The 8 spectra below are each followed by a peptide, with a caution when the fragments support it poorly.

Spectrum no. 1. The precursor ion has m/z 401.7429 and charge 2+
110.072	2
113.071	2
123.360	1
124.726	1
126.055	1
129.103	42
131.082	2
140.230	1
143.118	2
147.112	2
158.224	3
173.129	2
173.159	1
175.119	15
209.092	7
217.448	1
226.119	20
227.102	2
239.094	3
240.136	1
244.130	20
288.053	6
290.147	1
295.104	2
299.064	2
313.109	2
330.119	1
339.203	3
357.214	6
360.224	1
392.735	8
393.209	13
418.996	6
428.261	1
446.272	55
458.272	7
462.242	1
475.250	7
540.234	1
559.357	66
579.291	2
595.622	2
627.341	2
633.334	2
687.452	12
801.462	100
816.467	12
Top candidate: DKIGTIR
Assignment confidence: more likely than not, 65%
Marked peaks: y5 (559.357) | y4 (446.272) | b2-H2O (226.119) | b2 (244.130) | y1 (175.119) | y6 (687.452) | p-H2O²⁺ (392.735) | b3 (357.214) | b3-H2O (339.203) | b2-NH3 (227.102) | y4-H2O (428.261)

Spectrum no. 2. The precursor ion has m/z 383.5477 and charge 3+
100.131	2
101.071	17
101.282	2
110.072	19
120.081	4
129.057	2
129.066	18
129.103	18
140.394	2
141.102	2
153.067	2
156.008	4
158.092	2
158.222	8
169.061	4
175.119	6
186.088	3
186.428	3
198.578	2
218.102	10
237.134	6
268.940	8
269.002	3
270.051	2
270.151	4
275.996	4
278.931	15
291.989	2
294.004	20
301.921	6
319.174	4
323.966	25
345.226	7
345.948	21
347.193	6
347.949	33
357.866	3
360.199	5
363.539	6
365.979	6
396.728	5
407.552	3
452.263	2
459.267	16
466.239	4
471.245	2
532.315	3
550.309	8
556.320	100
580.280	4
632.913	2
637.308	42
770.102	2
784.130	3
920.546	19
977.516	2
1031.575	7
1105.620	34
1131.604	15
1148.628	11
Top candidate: unidentified

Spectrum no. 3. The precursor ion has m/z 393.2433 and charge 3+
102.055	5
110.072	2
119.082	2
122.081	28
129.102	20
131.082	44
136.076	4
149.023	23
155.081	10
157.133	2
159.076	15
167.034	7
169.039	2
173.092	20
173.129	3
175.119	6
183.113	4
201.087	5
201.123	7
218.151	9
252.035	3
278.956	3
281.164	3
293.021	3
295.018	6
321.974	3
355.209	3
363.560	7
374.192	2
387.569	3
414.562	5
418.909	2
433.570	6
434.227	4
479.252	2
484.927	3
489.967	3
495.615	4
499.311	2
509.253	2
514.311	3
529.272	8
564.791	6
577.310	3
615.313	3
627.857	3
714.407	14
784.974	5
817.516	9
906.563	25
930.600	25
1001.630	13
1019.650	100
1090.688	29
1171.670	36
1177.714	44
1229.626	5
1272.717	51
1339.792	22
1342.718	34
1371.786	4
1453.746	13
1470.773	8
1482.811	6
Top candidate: unassigned

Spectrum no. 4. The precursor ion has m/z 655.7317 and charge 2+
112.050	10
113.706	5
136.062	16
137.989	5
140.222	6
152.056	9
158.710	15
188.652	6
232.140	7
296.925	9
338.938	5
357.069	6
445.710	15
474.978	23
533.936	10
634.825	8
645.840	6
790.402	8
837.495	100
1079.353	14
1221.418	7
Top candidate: unassigned

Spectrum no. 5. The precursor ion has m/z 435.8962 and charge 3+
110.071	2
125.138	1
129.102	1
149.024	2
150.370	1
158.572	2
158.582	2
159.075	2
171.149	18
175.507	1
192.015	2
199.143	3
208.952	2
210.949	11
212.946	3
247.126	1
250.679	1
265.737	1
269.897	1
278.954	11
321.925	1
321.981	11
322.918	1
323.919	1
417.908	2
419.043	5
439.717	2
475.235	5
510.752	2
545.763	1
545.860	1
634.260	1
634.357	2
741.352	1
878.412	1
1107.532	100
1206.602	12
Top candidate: no confident match

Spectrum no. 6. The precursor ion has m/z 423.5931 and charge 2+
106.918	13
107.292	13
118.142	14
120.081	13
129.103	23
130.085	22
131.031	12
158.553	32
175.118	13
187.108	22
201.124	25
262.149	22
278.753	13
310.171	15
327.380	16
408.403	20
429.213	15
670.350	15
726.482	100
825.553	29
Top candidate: no confident match

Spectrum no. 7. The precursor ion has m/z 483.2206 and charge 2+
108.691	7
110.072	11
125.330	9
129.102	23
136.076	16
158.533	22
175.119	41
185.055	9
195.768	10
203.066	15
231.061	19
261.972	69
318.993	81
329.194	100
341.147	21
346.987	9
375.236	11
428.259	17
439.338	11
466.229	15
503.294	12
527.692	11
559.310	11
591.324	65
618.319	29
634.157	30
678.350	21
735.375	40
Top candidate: DDGSYVPGR
Assignment confidence: almost certain, 98%
Precursor error: +1.7 ppm
Share of listed intensity explained: 45%
Source protein: Respiratory nitrate reductase 2 alpha chain (narZ, P19319)
Protein positions: 347-355
Marked peaks: y3 (329.194) | y5 (591.324) | y1 (175.119) | y7 (735.375) | y6 (678.350) | b2 (231.061) | y4 (428.259) | Y immonium (136.076) | a2 (203.066)

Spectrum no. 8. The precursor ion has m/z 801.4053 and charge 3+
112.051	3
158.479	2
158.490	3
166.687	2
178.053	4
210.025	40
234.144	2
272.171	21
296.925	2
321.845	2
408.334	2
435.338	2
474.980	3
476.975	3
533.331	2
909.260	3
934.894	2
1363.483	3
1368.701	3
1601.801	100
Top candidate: no peptide assigned

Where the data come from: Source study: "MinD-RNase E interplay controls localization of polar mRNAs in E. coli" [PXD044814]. Species sampled: Escherichia coli. The peptides result from digestion with trypsin. For these measurements the instrument was Q Exactive Plus. Processing: isotope clusters collapsed and converted to charge 1; other peaks left as measured.